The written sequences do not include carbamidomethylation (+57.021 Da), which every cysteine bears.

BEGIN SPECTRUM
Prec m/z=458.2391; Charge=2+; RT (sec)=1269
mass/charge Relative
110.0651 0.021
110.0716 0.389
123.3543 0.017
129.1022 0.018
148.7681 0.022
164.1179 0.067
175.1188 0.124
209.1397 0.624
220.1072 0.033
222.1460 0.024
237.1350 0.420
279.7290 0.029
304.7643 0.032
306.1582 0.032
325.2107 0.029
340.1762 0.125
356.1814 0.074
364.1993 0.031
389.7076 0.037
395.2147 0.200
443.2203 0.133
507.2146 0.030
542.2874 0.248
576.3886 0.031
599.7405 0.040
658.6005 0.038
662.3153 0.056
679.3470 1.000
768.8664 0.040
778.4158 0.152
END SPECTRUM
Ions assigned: 110.0716 -> H immonium, 175.1188 -> y1+, 209.1397 -> a2+, 237.1350 -> b2+, 306.1582 -> y2+, 340.1762 -> y5++, 356.1814 -> b3-H2O+, 389.7076 -> y6++, 443.2203 -> y3+, 542.2874 -> y4+, 662.3153 -> y5-NH3+, 679.3470 -> y5+, 778.4158 -> y6+
Likeliest peptide: HVHVHMR - 0.99
Modifications: none | Calculated mass: 914.4657 Da | Source protein: Vitamin K-dependent protein Z (PROZ, P22891) | Residues: 246-252 | Taxon: Homo sapiens | Measured neutral mass: 914.464 Da | Residues whose order the peaks leave open: none

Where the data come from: Derived from Homo sapiens. Fragmentation | HCD.